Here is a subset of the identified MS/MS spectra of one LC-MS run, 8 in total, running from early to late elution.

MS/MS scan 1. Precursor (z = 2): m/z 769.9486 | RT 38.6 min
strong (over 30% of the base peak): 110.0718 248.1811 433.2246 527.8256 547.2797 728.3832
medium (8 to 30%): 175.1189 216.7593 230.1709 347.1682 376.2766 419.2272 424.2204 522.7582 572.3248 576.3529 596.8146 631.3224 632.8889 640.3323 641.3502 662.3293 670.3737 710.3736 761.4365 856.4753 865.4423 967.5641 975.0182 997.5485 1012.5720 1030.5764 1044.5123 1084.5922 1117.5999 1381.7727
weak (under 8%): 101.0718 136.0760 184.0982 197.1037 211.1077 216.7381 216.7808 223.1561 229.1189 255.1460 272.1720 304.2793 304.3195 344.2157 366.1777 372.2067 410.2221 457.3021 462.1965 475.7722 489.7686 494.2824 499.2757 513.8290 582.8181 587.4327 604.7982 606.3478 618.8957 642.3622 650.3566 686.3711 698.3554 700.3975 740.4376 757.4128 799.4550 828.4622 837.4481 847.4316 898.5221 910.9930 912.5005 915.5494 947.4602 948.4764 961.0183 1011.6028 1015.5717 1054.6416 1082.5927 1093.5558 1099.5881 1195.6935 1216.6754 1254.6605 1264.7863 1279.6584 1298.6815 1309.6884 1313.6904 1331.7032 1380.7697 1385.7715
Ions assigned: 230.1709 -> tag ion | 572.3248 -> b3 | 967.5641 -> y8 | 175.1189 -> y1 | 761.4365 -> precursor-NH3++ | 255.1460 -> y2-NH3 | 898.5221 -> b6 | 272.1720 -> y2 | 344.2157 -> b1 | 799.4550 -> b5 | 1082.5927 -> y9 | 686.3711 -> b4 | 740.4376 -> y6 | 101.0718 -> immonium Q | 1195.6935 -> y10 | 457.3021 -> b2 | 475.7722 -> y8-NH3++ | 1011.6028 -> b7
Proposed sequence: [TMT6plex]-NLDNIVLQQPR
Certainty: 90%
Bonds covered: 9 of 10 | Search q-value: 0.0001 | Protein's organism: Rattus norvegicus | Order taken from the database: none

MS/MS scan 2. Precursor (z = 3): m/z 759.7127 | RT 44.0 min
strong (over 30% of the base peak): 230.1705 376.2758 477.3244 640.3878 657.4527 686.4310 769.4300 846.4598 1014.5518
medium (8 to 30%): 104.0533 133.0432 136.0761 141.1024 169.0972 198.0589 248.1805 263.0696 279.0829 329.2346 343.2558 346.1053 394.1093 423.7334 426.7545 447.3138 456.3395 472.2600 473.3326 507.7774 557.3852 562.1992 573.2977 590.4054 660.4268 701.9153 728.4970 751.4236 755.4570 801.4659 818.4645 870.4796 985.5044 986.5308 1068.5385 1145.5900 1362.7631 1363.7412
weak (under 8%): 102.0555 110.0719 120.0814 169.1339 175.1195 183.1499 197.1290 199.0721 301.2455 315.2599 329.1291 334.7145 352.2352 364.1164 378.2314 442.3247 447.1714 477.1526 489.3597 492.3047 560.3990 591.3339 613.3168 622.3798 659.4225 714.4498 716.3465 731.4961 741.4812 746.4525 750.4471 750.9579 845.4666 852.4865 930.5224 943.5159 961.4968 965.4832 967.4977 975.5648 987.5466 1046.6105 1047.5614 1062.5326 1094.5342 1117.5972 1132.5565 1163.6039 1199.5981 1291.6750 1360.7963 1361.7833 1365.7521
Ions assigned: 846.4598 -> b5 | 640.3878 -> y3 | 477.3244 -> y2 | 376.2758 -> y1 | 1014.5518 -> b7 | 686.4310 -> b4 | 230.1705 -> tag ion | 769.4300 -> y4 | 1145.5900 -> b8 | 985.5044 -> y6 | 870.4796 -> y5 | 818.4645 -> a5 | 104.0533 -> immonium M | 133.0432 -> immonium C(cam) | 263.0696 -> int(M[Oxidation]D) | 343.2558 -> b1 | 456.3395 -> b2 | 169.0972 -> int(PA) | 1068.5385 -> y7-CH4SO | 557.3852 -> b3 | 751.4236 -> y4-H2O | 136.0761 -> immonium Y | 562.1992 -> int(PAMM[Oxidation]D) | 394.1093 -> int(MM[Oxidation]D) | 346.1053 -> int(M[Oxidation]DT-H2O) | 141.1024 -> int(PA-CO) | 279.0829 -> int(MM[Oxidation]) | 967.4977 -> y6-H2O | 364.1164 -> int(M[Oxidation]DT) | 315.2599 -> a1 | 447.1714 -> int(PAMM[Oxidation]) | 943.5159 -> b6 | 1117.5972 -> a8 | 102.0555 -> immonium E | 622.3798 -> y3-H2O | 329.1291 -> int(C[Carbamidomethyl]PA) | 716.3465 -> y10++
Proposed sequence: [TMT6plex]-LLTEC[Carbamidomethyl]PAMM[Oxidation]DTEYTK[TMT6plex]
Certainty: 99%
Bonds covered: 14 of 14 | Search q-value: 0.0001 | Protein's organism: Rattus norvegicus | Order taken from the database: none

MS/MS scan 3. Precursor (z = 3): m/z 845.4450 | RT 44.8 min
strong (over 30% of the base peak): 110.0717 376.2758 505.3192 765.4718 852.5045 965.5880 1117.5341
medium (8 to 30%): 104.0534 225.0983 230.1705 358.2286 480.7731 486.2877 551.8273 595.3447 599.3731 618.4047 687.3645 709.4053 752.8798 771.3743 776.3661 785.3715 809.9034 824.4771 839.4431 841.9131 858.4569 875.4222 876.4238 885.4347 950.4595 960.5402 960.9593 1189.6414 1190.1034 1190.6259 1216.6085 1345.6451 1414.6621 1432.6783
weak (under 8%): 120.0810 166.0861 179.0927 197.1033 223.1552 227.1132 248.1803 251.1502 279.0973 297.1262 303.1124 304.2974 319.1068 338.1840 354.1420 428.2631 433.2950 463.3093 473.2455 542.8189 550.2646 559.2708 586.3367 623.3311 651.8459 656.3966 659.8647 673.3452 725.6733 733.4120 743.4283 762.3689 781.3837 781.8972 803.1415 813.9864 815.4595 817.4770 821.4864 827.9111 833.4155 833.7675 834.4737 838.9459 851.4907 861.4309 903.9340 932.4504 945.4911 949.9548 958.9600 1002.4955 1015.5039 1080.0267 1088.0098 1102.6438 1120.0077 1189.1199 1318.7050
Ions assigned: 852.5045 -> y5 | 110.0717 -> immonium H | 965.5880 -> y6 | 1117.5341 -> b9 | 376.2758 -> y1 | 505.3192 -> y2 | 765.4718 -> y4 | 618.4047 -> y3 | 230.1705 -> tag ion | 785.3715 -> b13++ | 1432.6783 -> b12 | 776.3661 -> b13-H2O++ | 841.9131 -> b14++ | 1345.6451 -> b11 | 858.4569 -> b6 | 839.4431 -> precursor-H2O+++ | 876.4238 -> b15-H2O++ | 885.4347 -> b15++ | 551.8273 -> y7++ | 599.3731 -> b3 | 1414.6621 -> b12-H2O | 358.2286 -> b1 | 1216.6085 -> b10 | 486.2877 -> b2 | 950.4595 -> b16-NH3++ | 595.3447 -> y8++ | 709.4053 -> y10++ | 225.0983 -> int(SH) | 197.1033 -> int(SH-CO) | 251.1502 -> int(HL) | 120.0810 -> immonium F | 1102.6438 -> y7 | 338.1840 -> int(SHL) | 949.9548 -> b16-H2O++ | 945.4911 -> b7 | 958.9600 -> b16++ | 1080.0267 -> b18++ | 656.3966 -> b4 | 659.8647 -> y9++ | 838.9459 -> y13++ | 1002.4955 -> b8 | 743.4283 -> b5 | 1318.7050 -> y9 | 1015.5039 -> b17++ | 354.1420 -> int(ESH) | 223.1552 -> int(HL-CO) | 542.8189 -> y7-H2O++ | 586.3367 -> y8-H2O++
Proposed sequence: [TMT6plex]-QQLGSDSGDVESHLSFLEK[TMT6plex]
Certainty: 99%
Bonds covered: 18 of 18 | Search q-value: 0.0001 | Protein's organism: Rattus norvegicus | Order taken from the database: none

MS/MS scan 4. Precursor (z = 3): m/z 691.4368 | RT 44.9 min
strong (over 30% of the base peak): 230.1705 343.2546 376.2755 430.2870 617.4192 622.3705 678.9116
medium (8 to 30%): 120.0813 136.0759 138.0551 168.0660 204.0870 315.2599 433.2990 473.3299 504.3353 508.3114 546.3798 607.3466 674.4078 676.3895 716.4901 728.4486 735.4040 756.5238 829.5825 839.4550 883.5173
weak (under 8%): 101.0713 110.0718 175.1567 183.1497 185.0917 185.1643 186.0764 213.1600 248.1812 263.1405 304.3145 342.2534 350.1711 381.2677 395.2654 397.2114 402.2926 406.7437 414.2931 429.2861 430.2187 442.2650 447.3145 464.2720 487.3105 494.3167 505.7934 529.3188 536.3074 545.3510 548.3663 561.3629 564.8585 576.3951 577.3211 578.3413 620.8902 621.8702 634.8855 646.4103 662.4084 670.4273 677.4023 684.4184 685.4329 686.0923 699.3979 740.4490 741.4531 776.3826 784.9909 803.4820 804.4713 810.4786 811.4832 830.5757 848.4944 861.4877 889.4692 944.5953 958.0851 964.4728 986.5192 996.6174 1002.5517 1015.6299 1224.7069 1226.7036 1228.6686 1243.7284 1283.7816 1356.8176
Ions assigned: 622.3705 -> b7++ | 617.4192 -> y3 | 230.1705 -> tag ion | 376.2755 -> y1 | 678.9116 -> b8++ | 504.3353 -> y2 | 716.4901 -> y4 | 728.4486 -> b9++ | 508.3114 -> b5++ | 829.5825 -> y5 | 564.8585 -> b6++ | 101.0713 -> immonium Q | 395.2654 -> b3++ | 1243.7284 -> b7 | 944.5953 -> y6 | 487.3105 -> y2-NH3 | 685.4329 -> precursor-H2O+++ | 1283.7816 -> y9 | 1226.7036 -> b7-NH3 | 1356.8176 -> b8 | 784.9909 -> b10++ | 1015.6299 -> b5
Proposed sequence: [TMT6plex]-K[TMT6plex]TTPELDIVLQK[TMT6plex]
Certainty: 99%
Bonds covered: 8 of 11 | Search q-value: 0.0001 | Order taken from the database: K1-T3, P4-E5

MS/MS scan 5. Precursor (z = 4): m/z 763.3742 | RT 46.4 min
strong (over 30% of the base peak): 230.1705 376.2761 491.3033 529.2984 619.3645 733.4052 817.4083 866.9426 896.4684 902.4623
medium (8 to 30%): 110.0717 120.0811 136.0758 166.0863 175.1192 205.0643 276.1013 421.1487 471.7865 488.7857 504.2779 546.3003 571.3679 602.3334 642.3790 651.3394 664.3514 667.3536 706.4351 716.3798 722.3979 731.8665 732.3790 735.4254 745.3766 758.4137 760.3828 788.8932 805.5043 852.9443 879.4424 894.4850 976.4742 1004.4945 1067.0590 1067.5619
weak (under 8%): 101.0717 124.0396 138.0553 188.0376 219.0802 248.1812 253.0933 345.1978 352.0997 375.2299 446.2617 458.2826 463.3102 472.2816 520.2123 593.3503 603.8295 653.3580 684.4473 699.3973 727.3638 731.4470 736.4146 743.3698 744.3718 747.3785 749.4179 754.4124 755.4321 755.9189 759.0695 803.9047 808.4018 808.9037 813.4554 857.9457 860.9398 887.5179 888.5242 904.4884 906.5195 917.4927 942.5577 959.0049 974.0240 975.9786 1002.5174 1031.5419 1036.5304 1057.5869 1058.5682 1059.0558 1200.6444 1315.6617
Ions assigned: 817.4083 -> b13++ | 376.2761 -> y1 | 491.3033 -> y2 | 866.9426 -> b14++ | 733.4052 -> y4 | 902.4623 -> b15++ | 619.3645 -> y3 | 230.1705 -> tag ion | 529.2984 -> b7++ | 896.4684 -> y5 | 110.0717 -> immonium H | 805.5043 -> b5 | 136.0758 -> immonium Y | 667.3536 -> b9++ | 205.0643 -> int(M[Oxidation]G) | 120.0811 -> immonium F | 706.4351 -> b4 | 602.3334 -> y3-NH3 | 788.8932 -> b12++ | 716.3798 -> y4-NH3 | 879.4424 -> y5-NH3 | 760.3828 -> b11++ | 1004.4945 -> b17++ | 276.1013 -> int(AM[Oxidation]G) | 976.4742 -> b16++ isotope | 471.7865 -> b6++ | 101.0717 -> immonium Q | 219.0802 -> int(AM[Oxidation]) | 1036.5304 -> y7-CH4SO | 808.9037 -> b13-H2O++ isotope | 593.3503 -> b3 | 352.0997 -> int(M[Oxidation]GM[Oxidation]) | 942.5577 -> b6 | 1057.5869 -> b7 | 253.0933 -> int(HD) | 975.9786 -> b16++ | 808.4018 -> b13-H2O++
Proposed sequence: [TMT6plex]-VTYLVHDFEEGGGVAM[Oxidation]GM[Oxidation]YNQDK[TMT6plex]
Certainty: 99%
Bonds covered: 18 of 22 | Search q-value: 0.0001 | Order taken from the database: V1-Y3, F8-E9, E10-G11

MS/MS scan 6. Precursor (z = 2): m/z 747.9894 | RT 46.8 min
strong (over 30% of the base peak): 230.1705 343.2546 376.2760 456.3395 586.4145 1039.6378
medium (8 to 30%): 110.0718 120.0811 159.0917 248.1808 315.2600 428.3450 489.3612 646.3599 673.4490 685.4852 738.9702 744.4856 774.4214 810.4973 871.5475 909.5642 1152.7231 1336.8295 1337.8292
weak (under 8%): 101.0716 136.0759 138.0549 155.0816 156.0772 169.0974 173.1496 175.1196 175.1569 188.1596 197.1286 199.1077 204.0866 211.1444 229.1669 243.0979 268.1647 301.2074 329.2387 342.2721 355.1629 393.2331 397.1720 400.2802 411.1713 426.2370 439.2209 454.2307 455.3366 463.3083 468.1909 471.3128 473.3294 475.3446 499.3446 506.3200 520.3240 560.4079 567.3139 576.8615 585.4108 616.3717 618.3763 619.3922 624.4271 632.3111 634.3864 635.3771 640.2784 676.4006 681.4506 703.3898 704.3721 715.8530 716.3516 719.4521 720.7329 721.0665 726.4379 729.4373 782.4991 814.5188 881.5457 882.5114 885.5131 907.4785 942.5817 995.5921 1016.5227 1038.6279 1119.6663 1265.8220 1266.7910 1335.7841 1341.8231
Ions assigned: 456.3395 -> b2 | 586.4145 -> y3 | 230.1705 -> tag ion | 343.2546 -> b1 | 1039.6378 -> y8 | 376.2760 -> y1 | 315.2600 -> a1 | 1152.7231 -> y9 | 909.5642 -> b7 | 810.4973 -> b6 | 685.4852 -> y4 | 871.5475 -> y6 | 489.3612 -> y2 | 428.3450 -> a2 | 624.4271 -> b4 | 942.5817 -> y7 | 355.1629 -> int(PAGE) | 454.2307 -> int(PAGEV) | 576.8615 -> y9++ | 169.0974 -> int(PA) | 814.5188 -> y5 | 520.3240 -> y8++ | 782.4991 -> a6 | 211.1444 -> int(LP) | 197.1286 -> int(VP) | 681.4506 -> b5
Proposed sequence: [TMT6plex]-ILPAGEVPLK[TMT6plex]
Certainty: 99%
Bonds covered: 9 of 9 | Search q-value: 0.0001 | Order taken from the database: none

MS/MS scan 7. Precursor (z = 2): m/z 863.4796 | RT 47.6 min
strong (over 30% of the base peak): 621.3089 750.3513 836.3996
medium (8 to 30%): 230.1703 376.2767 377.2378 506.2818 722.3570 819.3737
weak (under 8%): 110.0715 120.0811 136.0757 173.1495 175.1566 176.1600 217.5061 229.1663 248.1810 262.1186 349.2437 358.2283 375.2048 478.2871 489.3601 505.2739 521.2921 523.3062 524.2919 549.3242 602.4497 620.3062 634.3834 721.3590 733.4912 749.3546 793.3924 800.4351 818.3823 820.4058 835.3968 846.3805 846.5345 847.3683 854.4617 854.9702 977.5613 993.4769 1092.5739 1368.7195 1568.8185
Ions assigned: 230.1703 -> tag ion | 376.2767 -> y1 | 489.3601 -> y2 | 602.4497 -> y3 | 358.2283 -> b1 | 993.4769 -> b6 | 136.0757 -> immonium Y | 733.4912 -> y4 | 854.9702 -> precursor-NH3++ | 634.3834 -> b3 | 1368.7195 -> y9 | 521.2921 -> b2 | 977.5613 -> y6 | 854.4617 -> precursor-H2O++ | 1092.5739 -> y7
Proposed sequence: [TMT6plex]-QYLDEDMLLK[TMT6plex]
Certainty: 90%
Bonds covered: 8 of 9 | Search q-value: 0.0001 | Protein's organism: Rattus norvegicus | Order taken from the database: E5-D6

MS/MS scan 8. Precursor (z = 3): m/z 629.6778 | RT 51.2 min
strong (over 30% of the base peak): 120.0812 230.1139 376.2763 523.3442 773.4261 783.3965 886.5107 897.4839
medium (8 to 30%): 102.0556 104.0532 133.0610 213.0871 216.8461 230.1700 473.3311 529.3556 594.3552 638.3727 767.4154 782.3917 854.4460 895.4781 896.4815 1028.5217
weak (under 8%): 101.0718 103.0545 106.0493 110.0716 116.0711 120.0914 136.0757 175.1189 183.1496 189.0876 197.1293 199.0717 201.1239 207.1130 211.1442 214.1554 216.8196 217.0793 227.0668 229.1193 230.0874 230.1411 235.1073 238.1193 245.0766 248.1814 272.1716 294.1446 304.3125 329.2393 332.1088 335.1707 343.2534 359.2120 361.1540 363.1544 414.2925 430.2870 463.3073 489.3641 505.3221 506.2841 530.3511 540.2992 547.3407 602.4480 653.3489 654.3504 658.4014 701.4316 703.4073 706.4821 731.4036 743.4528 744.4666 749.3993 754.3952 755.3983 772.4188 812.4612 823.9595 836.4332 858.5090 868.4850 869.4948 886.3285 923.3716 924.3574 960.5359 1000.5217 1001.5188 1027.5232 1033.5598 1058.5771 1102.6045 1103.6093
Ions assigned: 120.0812 -> immonium F | 773.4261 -> b5 | 376.2763 -> y1 | 523.3442 -> y2 | 886.5107 -> b6 | 638.3727 -> y3 | 854.4460 -> y5 | 230.1700 -> tag ion | 767.4154 -> y4 | 529.3556 -> b3 | 102.0556 -> immonium E | 658.4014 -> b4 | 332.1088 -> int(SED) | 430.2870 -> b2 | 329.2393 -> b1 | 1001.5188 -> y6 | 749.3993 -> y4-H2O | 836.4332 -> y5-H2O | 1103.6093 -> b8-H2O isotope | 858.5090 -> a6 | 1102.6045 -> b8-H2O
Proposed sequence: [TMT6plex]-VTVEDLFSEDFK[TMT6plex]
Certainty: 99%
Bonds covered: 11 of 11 | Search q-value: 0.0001 | Protein's organism: Rattus norvegicus | Order taken from the database: none

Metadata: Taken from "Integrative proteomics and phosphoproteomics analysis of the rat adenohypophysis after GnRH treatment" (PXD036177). The origin of the sample is Rattus norvegicus. Sample details: material: adenohypophysis; multiplexed conditions: negative control and GnRH (gonadorelin) treated. The digesting enzyme was trypsin. The instrument was Q Exactive HF, and the fragmentation method was HCD.